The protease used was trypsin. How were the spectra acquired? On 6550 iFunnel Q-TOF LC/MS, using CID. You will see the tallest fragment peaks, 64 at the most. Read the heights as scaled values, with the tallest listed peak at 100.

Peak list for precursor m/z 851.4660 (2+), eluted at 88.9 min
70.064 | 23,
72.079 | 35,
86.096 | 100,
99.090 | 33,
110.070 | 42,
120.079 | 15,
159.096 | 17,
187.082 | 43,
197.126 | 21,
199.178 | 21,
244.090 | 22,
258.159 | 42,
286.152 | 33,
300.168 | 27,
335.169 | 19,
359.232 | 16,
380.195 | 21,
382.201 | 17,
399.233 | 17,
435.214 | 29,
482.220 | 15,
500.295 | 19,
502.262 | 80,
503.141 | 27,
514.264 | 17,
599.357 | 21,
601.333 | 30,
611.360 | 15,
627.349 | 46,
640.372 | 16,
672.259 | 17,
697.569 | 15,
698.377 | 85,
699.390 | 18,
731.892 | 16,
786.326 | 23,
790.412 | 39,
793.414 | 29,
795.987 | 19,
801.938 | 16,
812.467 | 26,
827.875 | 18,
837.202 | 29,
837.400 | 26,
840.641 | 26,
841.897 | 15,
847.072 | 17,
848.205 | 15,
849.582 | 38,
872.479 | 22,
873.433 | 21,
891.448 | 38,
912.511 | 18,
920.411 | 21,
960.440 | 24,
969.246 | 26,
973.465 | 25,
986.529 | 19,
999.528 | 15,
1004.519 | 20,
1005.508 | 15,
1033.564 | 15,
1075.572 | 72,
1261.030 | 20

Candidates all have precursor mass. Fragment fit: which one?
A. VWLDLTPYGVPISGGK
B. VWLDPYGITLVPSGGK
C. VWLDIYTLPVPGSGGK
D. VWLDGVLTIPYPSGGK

Option C, VWLDIYTLPVPGSGGK.

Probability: 99%
Marked peaks: 86.096 [imm L/I]; 698.377 [y8]; 502.262 [y6]; 1075.572 [y11]; 627.349 [b5]; 258.159 [a2]; 790.412 [b6]; 891.448 [b7]; 72.079 [imm V]; 286.152 [b2]; 601.333 [y7]; 793.414 [y15-NH3++]; 300.168 [int(WL)]; 70.064 [imm P]; 599.357 [a5]; 197.126 [int(PV)]; 986.529 [b8-H2O]; 912.511 [y10]; 514.264 [b4]; 399.233 [b3]; 801.938 [y15++]